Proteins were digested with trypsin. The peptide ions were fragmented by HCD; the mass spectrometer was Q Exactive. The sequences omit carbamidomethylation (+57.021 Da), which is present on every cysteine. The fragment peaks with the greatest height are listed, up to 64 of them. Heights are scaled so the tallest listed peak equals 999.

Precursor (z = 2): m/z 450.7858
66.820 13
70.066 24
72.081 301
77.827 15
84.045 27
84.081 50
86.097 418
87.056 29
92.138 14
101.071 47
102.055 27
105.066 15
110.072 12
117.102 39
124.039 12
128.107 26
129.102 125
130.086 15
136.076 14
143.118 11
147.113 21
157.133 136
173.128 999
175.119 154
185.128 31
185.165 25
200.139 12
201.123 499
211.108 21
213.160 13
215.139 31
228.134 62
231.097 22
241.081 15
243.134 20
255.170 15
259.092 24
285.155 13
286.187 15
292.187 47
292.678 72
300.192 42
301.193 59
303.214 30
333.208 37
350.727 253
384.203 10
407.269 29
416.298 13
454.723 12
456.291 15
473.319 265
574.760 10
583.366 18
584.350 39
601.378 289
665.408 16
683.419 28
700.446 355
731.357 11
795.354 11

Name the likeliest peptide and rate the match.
{"SIVQGIKR": "very high, 99%"}

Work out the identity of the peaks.
72.08 is Imm-V; 84.05 is Imm-Q-NH3; 84.08 is Imm-K-NH3; 86.10 is Imm-L/I; 101.07 is Imm-Q; 173.13 is a2; 175.12 is y1; 185.17 is internal IV-CO; 200.14 is internal VQ-CO; 201.12 is b2; 213.16 is internal IV; 228.13 is internal VQ; 285.16 is internal VQG; 286.19 is y2-NH3; 292.68 is y5-NH3++; 300.19 is b3; 301.19 is y5++; 303.21 is y2; 350.73 is y6++; 407.27 is y7++; 416.30 is y3; 456.29 is y4-NH3; 473.32 is y4; 584.35 is y5-NH3; 601.38 is y5; 683.42 is y6-NH3; 700.45 is y6

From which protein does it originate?
Methyl-coenzyme M reductase I subunit beta (mcrB, O27236, Methanothermobacter thermautotrophicus), residues 37 to 44.

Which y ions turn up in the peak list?
y1, y2, y3, y4, y5, y6 and y7.

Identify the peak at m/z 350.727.
The annotation at m/z 350.727 is y6++, which stands for the last 6 residues (VQGIKR), charge 2+.

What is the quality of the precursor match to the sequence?
That is an error of +2.0 ppm, since the calculated m/z is 450.7849.